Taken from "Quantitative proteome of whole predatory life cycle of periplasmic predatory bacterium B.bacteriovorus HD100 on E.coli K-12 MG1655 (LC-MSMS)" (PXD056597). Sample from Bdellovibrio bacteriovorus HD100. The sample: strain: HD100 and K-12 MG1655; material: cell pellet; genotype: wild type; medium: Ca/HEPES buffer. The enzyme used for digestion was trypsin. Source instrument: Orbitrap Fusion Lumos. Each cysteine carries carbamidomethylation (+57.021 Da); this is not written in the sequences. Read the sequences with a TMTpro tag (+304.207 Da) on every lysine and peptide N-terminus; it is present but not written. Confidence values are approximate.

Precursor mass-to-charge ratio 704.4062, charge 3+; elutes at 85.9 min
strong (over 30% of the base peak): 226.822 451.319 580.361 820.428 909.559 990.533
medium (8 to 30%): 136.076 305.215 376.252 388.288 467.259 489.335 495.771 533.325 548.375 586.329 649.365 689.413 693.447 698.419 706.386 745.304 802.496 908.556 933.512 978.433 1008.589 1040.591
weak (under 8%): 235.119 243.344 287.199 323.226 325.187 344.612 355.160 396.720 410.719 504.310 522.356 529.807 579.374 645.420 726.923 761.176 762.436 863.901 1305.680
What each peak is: intact tag = 305.215, b1 = 376.252, y1 = 451.319, b2 = 489.335, y2 = 580.361, b3 = 649.365, y3 = 693.447, b4 = 706.386, b5 = 820.428, b6 = 933.512, b7 = 990.533, y6 = 1008.589, b10 = 1305.680
Peptide matches:
* ALCGNLGISDLLEK - 99%
Molecular formula: C80[13C]14H161N19[15N]4O28S; Precursor error: +0.7 ppm; Bonds covered: 12 of 13; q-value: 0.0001; Protein's organism: Bdellovibrio bacteriovorus; Residues the ladder does not order: S9-D10